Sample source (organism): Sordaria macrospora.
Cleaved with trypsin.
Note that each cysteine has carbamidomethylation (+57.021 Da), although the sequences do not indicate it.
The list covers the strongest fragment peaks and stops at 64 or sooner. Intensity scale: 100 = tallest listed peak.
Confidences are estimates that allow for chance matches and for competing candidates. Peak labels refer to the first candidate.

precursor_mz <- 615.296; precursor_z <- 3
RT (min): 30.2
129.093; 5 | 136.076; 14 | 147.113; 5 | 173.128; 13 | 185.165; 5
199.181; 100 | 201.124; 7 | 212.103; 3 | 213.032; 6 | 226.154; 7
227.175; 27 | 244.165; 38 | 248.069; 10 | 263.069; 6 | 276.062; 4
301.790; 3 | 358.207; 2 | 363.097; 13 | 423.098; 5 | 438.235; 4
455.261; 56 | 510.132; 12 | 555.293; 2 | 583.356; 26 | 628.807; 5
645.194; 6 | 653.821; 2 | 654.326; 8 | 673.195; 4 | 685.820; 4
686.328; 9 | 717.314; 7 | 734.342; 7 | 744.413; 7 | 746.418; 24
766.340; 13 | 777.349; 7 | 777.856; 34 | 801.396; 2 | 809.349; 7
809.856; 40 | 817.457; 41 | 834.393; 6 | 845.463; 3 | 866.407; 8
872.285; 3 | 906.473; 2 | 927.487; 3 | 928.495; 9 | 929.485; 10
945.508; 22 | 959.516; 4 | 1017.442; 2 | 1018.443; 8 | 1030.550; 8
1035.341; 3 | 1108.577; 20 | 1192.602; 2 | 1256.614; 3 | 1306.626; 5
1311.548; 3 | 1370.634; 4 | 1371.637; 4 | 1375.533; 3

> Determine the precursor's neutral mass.
From (m/z − 1.00728) × 3 we get 1842.866 Da.

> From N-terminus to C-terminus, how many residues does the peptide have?
Length: 15 residues.

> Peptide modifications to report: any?
Yes, the peptide is modified: oxidation on M6.

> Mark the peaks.
m/z 147.113: y1+ +K
m/z 244.165: y2+ +P
m/z 358.207: y3+ +N
m/z 455.261: y4+ +P
m/z 583.356: y5+ +K
m/z 746.418: y6+ +Y
m/z 817.457: y7+ +A
m/z 945.508: y8+ +Q
m/z 1108.577: y9+ +Y
m/z 1370.634: y11+ +DM(ox)
m/z 685.820: y11++
m/z 809.349: y13++ +SC
m/z 227.175: b2+ +LL
m/z 226.154: y2-H2O+
m/z 438.235: y4-NH3+
m/z 928.495: y8-NH3+
m/z 653.821: y11-CH4SO++
m/z 199.181: a2+
m/z 173.128: internal LS-CO
m/z 201.124: internal LS
m/z 212.103: internal PN
m/z 248.069: internal SC
m/z 263.069: internal DM(ox)
m/z 276.062: internal CD
m/z 363.097: internal SCD
m/z 423.098: internal CDM(ox)
m/z 510.132: internal SCDM(ox)
m/z 136.076: Imm-Y
m/z 1371.637: y11+ M+1

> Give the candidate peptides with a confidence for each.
{"LLSCDM(ox)YQAYKPNPK": "99%"}

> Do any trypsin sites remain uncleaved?
Count: 0.

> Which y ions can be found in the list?
y1, y2, y3, y4, y5, y6, y7, y8, y9, y11 and y13.